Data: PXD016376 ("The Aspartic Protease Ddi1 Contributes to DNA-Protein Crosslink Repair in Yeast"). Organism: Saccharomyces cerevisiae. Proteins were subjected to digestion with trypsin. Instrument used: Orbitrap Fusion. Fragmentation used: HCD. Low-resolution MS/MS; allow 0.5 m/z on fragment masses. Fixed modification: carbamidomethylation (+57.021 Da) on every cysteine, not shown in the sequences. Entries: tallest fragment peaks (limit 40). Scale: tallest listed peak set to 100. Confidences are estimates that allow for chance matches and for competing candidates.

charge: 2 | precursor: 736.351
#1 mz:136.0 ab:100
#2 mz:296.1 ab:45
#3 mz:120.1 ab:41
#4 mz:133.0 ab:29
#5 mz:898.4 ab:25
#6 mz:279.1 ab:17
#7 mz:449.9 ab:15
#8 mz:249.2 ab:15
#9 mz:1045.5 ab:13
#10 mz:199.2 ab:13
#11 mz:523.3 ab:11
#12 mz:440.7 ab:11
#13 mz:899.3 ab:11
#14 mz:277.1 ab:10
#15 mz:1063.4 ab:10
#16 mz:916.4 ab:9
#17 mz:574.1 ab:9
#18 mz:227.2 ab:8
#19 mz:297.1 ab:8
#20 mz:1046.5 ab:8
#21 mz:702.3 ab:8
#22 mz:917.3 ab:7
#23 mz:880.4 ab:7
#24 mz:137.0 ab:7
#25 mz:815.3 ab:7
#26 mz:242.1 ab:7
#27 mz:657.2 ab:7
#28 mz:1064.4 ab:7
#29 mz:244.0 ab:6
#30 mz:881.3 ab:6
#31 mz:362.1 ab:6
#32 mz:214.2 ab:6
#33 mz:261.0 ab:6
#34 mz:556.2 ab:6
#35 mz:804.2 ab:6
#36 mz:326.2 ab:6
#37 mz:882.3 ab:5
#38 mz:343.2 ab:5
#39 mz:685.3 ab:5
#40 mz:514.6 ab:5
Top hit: QITDDELTFLYN, 99%
Modifications: none
Chemical formula: C66H98N14O24
Neutral mass: 1470.687 Da
Cleavage: one end was not made by the enzyme
Peak identities:
| m/z | ion |
|---|---|
| 120.1 | imm(F) |
| 133.0 | y1 |
| 136.0 | imm(Y) |
| 214.2 | a2 |
| 242.1 | b2 |
| 279.1 | y2-17 |
| 296.1 | y2 |
| 326.2 | b3-17 |
| 343.2 | b3 |
| 657.2 | y5 |
| 685.3 | b6-17 |
| 702.3 | b6 |
| 815.3 | b7 |
| 898.4 | b8-18 |
| 899.3 | b8-18 iso1 |
| 916.4 | b8 |
| 1045.5 | b9-18 |
| 1063.4 | b9 |
| 1064.4 | b9 iso1 |